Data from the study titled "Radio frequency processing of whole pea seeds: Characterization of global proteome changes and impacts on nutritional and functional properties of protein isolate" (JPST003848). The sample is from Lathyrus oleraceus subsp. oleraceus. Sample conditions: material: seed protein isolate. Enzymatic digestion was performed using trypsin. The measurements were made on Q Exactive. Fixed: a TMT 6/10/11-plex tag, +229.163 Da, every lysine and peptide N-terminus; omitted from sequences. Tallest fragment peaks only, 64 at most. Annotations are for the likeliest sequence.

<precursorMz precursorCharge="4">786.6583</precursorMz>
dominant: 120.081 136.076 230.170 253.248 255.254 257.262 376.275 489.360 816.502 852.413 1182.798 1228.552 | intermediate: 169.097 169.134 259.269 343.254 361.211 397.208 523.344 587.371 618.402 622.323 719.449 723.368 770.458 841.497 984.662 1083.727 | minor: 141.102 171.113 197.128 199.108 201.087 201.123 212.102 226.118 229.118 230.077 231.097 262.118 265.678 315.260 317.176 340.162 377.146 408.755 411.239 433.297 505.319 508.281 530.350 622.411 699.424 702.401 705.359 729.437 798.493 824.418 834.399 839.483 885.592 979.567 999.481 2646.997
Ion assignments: 120.081 = immonium F | 136.076 = immonium Y | 141.102 = PA-CO internal | 169.097 = PA internal | 171.113 = PT-CO internal | 199.108 = PT internal | 201.087 = AE internal | 201.123 = DI-CO internal | 212.102 = NP internal | 229.118 = DI internal | 230.077 = ND internal | 230.170 = whole tag | 231.097 = TE internal | 262.118 = FN internal | 361.211 = b1 | 376.275 = y1 | 377.146 = FND internal | 397.208 = PALD internal | 408.755 = y5(2+) | 489.360 = y2 | 508.281 = b2 | 618.402 = y3 | 622.323 = b3 | 705.359 = b4-H2O | 719.449 = y4 | 723.368 = b4 | 798.493 = y5-H2O | 816.502 = y5 | 824.418 = a5 | 834.399 = b5-H2O | 852.413 = b5 | 979.567 = y6 | 999.481 = b6 | 1228.552 = b8
Candidates, best first:
- MFNTEFNDIAENPALDLYPTELK 99%
Chemical formula: C137[13C]8H221N29[15N]2O44S
Error: +3.3 ppm
Intensity explained: 58%
Bonds covered: 13 of 22
From protein: GST C-terminal domain-containing protein (KIW84_073358, A0A9D4ZX85)
Measured neutral mass: 3142.604 Da
Residues the ladder does not order: N7-D8, I9-L17